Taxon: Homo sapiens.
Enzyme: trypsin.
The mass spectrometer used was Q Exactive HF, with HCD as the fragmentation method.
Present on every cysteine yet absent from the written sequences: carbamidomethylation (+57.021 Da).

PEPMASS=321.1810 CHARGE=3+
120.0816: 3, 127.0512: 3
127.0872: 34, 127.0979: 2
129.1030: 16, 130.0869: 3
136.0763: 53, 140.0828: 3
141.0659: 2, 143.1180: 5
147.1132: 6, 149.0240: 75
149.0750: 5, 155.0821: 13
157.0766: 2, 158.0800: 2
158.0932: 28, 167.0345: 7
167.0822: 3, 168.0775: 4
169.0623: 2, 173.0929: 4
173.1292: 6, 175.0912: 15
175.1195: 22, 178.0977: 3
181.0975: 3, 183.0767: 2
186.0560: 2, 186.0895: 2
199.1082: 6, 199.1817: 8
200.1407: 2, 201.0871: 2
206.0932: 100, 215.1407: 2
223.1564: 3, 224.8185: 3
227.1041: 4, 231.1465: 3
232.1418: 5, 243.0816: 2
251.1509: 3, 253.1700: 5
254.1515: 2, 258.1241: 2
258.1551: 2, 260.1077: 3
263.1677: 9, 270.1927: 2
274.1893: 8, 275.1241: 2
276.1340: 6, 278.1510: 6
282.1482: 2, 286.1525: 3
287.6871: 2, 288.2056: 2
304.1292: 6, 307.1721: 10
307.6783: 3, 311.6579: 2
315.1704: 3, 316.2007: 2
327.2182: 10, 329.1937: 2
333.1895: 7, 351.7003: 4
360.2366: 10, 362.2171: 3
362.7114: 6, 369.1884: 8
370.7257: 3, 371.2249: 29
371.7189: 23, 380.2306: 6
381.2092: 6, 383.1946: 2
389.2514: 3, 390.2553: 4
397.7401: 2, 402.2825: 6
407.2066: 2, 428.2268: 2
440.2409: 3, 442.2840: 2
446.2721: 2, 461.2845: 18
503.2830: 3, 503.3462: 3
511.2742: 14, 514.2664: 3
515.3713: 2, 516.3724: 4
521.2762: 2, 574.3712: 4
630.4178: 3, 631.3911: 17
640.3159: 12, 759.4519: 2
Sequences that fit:
1. AMQGLTGRK | confident
Modified residues: none | Elemental formula: C39H72N14O12S | Theoretical neutral mass: 960.5175 Da | Precursor error: +3.8 ppm | Intensity explained: 20% | Bond coverage: 6 of 8 | From protein: Splicing factor U2AF 65 kDa subunit (U2AF2, P26368) | Species: Homo sapiens | Order not shown by the fragments: A1-M2, G7-R8
Matched peaks:
m/z 371.2249: y7-H2O^2
m/z 371.7189: y7-NH3^2
m/z 461.2845: y4
m/z 631.3911: y6
m/z 129.1030: y1-H2O
m/z 175.0912: a2
m/z 360.2366: y3
m/z 380.2306: y7^2
m/z 147.1132: y1
m/z 574.3712: y5
m/z 231.1465: y4^2
m/z 130.0869: y1-NH3
m/z 316.2007: y6^2
m/z 287.6871: y5^2
m/z 759.4519: y7